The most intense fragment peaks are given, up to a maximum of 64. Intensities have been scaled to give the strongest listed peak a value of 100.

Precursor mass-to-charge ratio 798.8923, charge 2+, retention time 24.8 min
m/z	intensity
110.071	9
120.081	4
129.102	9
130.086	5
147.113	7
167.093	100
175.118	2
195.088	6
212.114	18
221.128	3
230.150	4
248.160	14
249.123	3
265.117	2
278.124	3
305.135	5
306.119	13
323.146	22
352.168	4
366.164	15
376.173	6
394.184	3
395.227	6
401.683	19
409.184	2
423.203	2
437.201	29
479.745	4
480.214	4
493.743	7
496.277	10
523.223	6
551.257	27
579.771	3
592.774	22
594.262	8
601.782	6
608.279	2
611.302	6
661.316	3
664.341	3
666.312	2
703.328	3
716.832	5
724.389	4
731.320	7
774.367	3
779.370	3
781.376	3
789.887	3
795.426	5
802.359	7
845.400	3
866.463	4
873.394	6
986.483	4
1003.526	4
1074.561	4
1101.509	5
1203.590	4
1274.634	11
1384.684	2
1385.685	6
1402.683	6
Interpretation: H[+57.0215]QAEAHAAIDTFTK
Estimated probability: 0.85
Other possibilities: [+57.0215]-HQAEAHAAIDTFTK (0.05)
The fragments leave the site open.
Modified residues: carbamidomethylation on H1; Formula: C69H105N21O23; Mass error: +0.5 ppm; Bonds covered: 13 of 13; From protein: Transcription termination/antitermination protein NusA (nusA, P0AFF8); Measured neutral mass: 1595.770 Da
Annotation under the best match: Imm-H (110.071), Imm-F (120.081), y1-H2O (129.102), y1-NH3 (130.086), y1 (147.113), a1 (167.093), internal-TF-CO (221.128), y2-H2O (230.150), y2 (248.160), internal-TF (249.123), b2-H2O (305.135), b2-NH3 (306.119), b2 (323.146), b3-H2O (376.173), b3 (394.184), y3 (395.227), b7^2 (401.683), internal-AEAH (409.184), b8^2 (437.201), b9^2 (493.743), y4 (496.277), b4 (523.223), b10^2 (551.257), b11-H2O^2 (592.774), b5 (594.262), b11^2 (601.782), y5 (611.302), b12-H2O^2 (666.312), a6 (703.328), b13-H2O^2 (716.832), y6 (724.389), b6 (731.320), a7 (774.367), p-H2O^2 (789.887), y7 (795.426), b7 (802.359), a8 (845.400), y8 (866.463), b8 (873.394), b9 (986.483), y9 (1003.526), y10 (1074.561), b10 (1101.509), y11 (1203.590), y12 (1274.634), y13-H2O (1384.684), y13-NH3 (1385.685), y13 (1402.683)

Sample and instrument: Organism: Escherichia coli. Enzyme used for proteolysis: trypsin. The fragmentation method was HCD, and the measurements were made on Q Exactive.